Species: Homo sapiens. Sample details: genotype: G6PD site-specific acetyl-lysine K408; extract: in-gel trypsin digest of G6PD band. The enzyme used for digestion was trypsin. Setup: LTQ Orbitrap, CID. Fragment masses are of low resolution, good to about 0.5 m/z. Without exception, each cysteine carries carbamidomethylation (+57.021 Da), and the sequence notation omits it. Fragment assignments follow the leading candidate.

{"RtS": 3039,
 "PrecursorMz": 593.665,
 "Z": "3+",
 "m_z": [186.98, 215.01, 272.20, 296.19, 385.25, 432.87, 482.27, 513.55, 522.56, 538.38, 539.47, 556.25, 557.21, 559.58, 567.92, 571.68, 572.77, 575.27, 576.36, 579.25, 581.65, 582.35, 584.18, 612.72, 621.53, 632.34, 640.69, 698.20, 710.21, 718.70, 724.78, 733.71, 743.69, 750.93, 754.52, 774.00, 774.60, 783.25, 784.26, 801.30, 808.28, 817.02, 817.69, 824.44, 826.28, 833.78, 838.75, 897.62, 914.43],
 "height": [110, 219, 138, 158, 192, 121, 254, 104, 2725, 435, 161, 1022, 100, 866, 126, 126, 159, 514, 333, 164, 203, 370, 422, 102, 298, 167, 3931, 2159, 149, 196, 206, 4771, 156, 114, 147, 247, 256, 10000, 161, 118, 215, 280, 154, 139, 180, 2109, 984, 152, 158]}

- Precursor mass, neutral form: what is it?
  Neutral mass = 3 × (m/z − 1.00728) = 1777.973 Da.

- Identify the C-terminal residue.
  K (lysine).

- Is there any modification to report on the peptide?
  The answer is no.

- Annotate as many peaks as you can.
  538.38 is y4, 584.18 is y9++, 640.69 is y10++, 698.20 is y11++, 733.71 is y12++, 783.25 is y13++, 522.56 is y13+++, 833.78 is y14++, 556.25 is y14+++, 215.01 is b2, 621.53 is b11++, 817.02 is b14++, 774.00 is y13-H2O++, 482.27 is b5-H2O, 539.47 is y4 M+1

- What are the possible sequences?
  1. LTVADIRKQSEPFFK: very strong

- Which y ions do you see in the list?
  y4, y9, y10, y11, y12, y13 and y14.

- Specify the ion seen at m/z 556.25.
  m/z 556.25 corresponds to y14+++, i.e. the last 14 residues (TVADIRKQSEPFFK), charge 3+.

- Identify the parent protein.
  Glucose-6-phosphate 1-dehydrogenase (G6PD, P11413), residues 75 to 89.

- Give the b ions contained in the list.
  b2, b11 and b14.